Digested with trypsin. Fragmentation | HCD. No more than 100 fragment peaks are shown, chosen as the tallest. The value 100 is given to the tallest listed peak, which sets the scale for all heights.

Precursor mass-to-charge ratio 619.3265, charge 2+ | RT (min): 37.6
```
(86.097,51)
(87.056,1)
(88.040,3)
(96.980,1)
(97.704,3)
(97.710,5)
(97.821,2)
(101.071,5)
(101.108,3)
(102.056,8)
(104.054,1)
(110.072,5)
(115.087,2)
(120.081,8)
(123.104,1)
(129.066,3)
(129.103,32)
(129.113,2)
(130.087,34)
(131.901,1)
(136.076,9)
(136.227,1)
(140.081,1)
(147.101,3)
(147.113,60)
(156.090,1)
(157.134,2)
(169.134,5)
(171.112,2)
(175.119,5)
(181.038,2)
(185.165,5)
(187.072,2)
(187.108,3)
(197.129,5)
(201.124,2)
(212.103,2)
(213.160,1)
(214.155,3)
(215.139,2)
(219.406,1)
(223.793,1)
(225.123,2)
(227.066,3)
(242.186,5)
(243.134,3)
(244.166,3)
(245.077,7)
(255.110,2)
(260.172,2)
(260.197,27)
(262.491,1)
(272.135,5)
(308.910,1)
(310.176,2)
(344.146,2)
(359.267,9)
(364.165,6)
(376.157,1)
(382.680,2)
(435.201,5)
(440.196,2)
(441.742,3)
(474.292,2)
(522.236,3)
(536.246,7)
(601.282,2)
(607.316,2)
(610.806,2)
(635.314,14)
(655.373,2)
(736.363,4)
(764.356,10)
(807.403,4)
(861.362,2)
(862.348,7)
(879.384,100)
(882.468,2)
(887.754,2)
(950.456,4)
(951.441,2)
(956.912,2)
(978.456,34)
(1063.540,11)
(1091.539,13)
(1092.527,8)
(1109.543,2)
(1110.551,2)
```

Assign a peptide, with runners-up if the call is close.
#1 RDYTVEDVLK [very high, 99%]

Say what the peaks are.
86.097: Imm-L/I; 88.040: Imm-D; 101.108: Imm-K; 102.056: Imm-E; 129.103: y1-H2O; 129.113: a1; 130.087: y1-NH3; 136.076: Imm-Y; 147.113: y1; 185.165: internal-VL-CO; 201.124: internal-TV; 213.160: internal-VL; 227.066: internal-ED-H2O; 242.186: y2-H2O; 245.077: internal-ED; 255.110: b2-NH3; 260.197: y2; 272.135: b2; 344.146: internal-VED; 359.267: y3; 382.680: b6++; 435.201: b3; 440.196: b7++; 474.292: y4; 536.246: b4; 607.316: a5; 610.806: precursor-NH3++; 635.314: b5; 736.363: a6; 764.356: b6; 879.384: b7; 950.456: a8; 978.456: b8; 1063.540: y9-H2O; 1091.539: b9

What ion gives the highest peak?
Ion: b7. m/z: 879.384. Corresponds to the first 7 residues (RDYTVED), charge 1+.

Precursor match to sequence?
Computed m/z 619.3248, giving +2.8 ppm error.